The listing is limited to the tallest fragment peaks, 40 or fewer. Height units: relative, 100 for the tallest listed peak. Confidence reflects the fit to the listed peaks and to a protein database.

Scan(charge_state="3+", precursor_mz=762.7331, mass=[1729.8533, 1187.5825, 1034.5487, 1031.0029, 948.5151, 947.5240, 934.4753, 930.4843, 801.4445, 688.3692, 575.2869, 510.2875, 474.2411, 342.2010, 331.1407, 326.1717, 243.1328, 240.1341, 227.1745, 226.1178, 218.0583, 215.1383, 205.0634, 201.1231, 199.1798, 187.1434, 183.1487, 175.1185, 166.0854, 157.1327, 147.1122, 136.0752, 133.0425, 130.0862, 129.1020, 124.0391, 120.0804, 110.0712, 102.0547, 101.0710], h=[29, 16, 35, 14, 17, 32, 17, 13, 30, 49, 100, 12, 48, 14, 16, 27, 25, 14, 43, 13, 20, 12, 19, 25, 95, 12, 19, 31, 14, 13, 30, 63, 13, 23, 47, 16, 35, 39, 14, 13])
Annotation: y1 = 175.1185 | y5 = 474.2411 | y6 = 575.2869 | y7 = 688.3692 | y8 = 801.4445 | y9 = 930.4843 | y12 = 1187.5825 | y17 = 1729.8533 | b2 = 227.1745 | a2 = 199.1798 | internal-LT-CO = 187.1434 | internal-LT = 215.1383 | internal-GC[Carbamidomethyl] = 218.0583 | internal-EL = 243.1328 | internal-LGC[Carbamidomethyl] = 331.1407 | imm(Q) = 101.0710 | imm(E) = 102.0547 | imm(C(cam)) = 133.0425
Top candidate: ILGC[Carbamidomethyl]IATGK[Carbamidomethyl]QEGAELLTGGNAR, 0.35 or something else, 0.65

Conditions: Protease used: trypsin. Instrument used: Q Exactive. The peak lists were processed by MaxQuant, which moves fragments of known charge to their 1+ m/z.